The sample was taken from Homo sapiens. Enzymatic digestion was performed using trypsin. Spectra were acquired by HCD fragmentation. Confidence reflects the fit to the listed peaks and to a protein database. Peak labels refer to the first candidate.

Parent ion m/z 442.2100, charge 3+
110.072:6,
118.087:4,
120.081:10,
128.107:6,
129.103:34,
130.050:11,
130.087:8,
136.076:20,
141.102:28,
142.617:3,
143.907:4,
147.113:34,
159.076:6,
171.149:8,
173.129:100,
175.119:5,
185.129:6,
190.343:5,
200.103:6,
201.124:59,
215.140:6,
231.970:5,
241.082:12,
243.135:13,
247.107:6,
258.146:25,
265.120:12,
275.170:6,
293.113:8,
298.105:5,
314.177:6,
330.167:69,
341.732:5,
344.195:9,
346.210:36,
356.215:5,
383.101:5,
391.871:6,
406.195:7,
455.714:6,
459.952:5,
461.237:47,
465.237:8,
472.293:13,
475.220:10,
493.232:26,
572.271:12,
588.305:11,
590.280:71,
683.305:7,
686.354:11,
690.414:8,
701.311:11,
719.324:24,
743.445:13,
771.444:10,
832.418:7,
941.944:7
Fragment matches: 147.113 -> y1+, 275.170 -> y2+, 346.210 -> y3+, 461.237 -> y4+, 590.280 -> y5+, 719.324 -> y6+, 201.124 -> b2+, 330.167 -> b3+, 493.232 -> b4+, 129.103 -> y1-H2O+, 130.087 -> y1-NH3+, 258.146 -> y2-NH3+, 572.271 -> y5-H2O+, 701.311 -> y6-H2O+, 475.220 -> b4-H2O+, 588.305 -> b5-H2O+, 173.129 -> a2+, 465.237 -> a4+, 200.103 -> AQ internal, 215.140 -> IE-CO internal, 243.135 -> IE internal, 265.120 -> EY-CO internal, 293.113 -> EY internal, 136.076 -> Y immonium
Potential peptides:
1. SIEYLEEDAQK [fairly high, 90%]
Mods: none
Theoretical neutral mass: 1323.6194 Da
Explained intensity: 72%
Cleavages seen: 9 of 10
Protein's organism: Homo sapiens
Precursor neutral mass: 1323.608 Da